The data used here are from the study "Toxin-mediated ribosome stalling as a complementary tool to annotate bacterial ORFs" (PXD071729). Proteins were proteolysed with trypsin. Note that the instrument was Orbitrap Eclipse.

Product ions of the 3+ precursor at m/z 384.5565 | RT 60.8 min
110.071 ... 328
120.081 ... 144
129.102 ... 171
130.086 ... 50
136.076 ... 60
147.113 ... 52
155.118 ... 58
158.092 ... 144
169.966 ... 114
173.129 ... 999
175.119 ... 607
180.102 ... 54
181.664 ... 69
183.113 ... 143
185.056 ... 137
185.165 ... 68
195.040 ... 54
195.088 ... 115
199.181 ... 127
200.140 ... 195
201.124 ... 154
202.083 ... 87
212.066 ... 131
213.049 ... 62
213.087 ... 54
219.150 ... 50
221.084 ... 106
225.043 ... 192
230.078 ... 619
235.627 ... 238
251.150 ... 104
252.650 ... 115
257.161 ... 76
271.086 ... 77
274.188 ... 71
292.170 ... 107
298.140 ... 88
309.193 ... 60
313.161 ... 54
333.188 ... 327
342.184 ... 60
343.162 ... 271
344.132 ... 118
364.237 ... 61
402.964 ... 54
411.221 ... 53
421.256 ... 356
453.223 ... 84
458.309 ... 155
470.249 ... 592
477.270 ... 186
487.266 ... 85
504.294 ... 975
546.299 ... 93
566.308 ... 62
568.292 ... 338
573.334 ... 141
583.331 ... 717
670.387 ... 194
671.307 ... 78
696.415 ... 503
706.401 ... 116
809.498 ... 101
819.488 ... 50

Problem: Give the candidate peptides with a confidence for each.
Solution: IDNLLLHGTR
Reliability: 0.99

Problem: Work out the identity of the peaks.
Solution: 110.071: H immonium, 158.092: y1-NH3, 175.119: y1, 201.124: a2, 235.627: y4++, 292.170: y5++, 333.188: y3, 343.162: b3, 364.237: int(LLH), 421.256: int(LLHG), 453.223: y4-NH3, 470.249: y4, 566.308: y5-NH3, 583.331: y5, 696.415: y6, 809.498: y7

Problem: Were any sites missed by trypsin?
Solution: Count: 0.

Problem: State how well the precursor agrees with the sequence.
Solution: The theoretical value, m/z 384.5559, yields a relative error of +1.6 ppm.

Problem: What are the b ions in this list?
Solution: b3.